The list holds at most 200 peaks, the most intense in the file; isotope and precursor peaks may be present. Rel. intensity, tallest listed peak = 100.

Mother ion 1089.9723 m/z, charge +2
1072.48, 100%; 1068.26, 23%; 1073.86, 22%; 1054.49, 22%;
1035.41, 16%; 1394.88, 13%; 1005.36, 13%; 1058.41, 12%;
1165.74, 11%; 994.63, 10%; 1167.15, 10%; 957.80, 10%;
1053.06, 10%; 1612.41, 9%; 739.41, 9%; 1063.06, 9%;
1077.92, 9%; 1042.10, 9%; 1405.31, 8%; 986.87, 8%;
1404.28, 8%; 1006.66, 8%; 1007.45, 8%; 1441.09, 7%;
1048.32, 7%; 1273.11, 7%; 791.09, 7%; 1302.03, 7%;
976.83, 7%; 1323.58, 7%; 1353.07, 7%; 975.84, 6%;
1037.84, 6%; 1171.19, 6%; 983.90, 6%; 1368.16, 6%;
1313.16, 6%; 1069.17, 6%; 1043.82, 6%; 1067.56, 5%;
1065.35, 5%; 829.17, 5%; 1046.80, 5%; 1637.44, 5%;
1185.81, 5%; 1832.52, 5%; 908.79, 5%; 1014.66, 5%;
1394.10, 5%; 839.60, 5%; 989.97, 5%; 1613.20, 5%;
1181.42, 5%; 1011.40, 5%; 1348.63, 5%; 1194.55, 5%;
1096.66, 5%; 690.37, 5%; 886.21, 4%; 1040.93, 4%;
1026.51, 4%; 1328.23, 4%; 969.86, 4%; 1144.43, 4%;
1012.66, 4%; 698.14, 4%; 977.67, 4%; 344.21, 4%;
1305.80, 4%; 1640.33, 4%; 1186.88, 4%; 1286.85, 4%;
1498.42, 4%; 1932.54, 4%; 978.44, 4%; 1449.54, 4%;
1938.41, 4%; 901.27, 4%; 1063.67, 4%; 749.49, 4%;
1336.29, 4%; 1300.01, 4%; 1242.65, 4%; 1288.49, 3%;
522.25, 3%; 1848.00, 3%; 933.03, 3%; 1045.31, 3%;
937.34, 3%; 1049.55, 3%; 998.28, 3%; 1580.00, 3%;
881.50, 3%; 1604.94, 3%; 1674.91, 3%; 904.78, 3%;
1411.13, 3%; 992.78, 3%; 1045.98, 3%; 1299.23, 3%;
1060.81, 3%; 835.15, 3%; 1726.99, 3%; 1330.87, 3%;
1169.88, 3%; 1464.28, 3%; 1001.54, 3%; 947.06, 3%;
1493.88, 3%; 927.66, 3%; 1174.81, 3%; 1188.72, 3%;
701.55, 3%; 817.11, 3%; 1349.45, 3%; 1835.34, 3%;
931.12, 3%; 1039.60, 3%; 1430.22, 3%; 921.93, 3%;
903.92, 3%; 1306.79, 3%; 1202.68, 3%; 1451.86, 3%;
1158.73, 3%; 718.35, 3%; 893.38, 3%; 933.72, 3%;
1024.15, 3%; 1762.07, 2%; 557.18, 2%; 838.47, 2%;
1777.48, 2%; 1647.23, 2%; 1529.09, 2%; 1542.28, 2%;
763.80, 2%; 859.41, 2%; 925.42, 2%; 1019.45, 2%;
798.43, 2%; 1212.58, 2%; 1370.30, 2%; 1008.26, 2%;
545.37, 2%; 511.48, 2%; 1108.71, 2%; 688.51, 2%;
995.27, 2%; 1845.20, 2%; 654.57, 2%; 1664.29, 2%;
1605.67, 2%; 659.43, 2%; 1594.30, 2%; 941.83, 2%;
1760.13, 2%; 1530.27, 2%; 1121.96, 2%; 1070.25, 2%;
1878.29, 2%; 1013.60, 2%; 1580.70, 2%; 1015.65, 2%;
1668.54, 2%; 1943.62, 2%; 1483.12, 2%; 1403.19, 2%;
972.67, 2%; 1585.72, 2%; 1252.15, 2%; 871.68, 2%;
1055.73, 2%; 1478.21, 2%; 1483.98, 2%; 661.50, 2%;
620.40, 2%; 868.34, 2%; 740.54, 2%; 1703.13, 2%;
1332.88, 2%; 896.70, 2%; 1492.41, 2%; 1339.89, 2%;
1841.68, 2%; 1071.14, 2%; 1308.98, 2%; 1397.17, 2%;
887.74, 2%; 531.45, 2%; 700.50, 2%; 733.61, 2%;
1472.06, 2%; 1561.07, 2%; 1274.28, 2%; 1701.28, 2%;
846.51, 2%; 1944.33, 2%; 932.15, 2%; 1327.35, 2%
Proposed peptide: DADEDDGYLISFVYDEGAGK [90%]
Mods: none
Elemental formula: C95H135N21O38
Calculated monoisotopic mass: 2177.9277 Da
Intensity explained: 18%
Bond coverage: 8 of 19
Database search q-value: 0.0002
Protein: carotenoid 9,10-dioxygenase (CCD1B-2, D8T1H7)
Location: 487-506
Protein's organism: Selaginella moellendorffii
Residues whose order the peaks leave open: D1-G7, Y14-E16, G17-K20
Peak annotations:
m/z 739.41: y7
m/z 838.47: y8
m/z 1072.48: y10
m/z 1185.81: y11
m/z 718.35: b7
m/z 881.50: b8
m/z 994.63: b9
m/z 1194.55: b11
m/z 1848.00: b16
m/z 1054.49: y10-H2O
m/z 690.37: a7
m/z 740.54: y7 13C
m/z 1186.88: y11 13C

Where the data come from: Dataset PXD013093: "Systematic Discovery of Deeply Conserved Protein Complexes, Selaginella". Sample species: Selaginella moellendorffii. Sample conditions: run type: fraction series; material: green tissue; extract: native protein extract, size exclusion chromatography; fraction: SEC fraction 03. Digestion protease: trypsin. The peptides were measured on Orbitrap Fusion Lumos. Expect fragment mass errors of up to 0.5 m/z.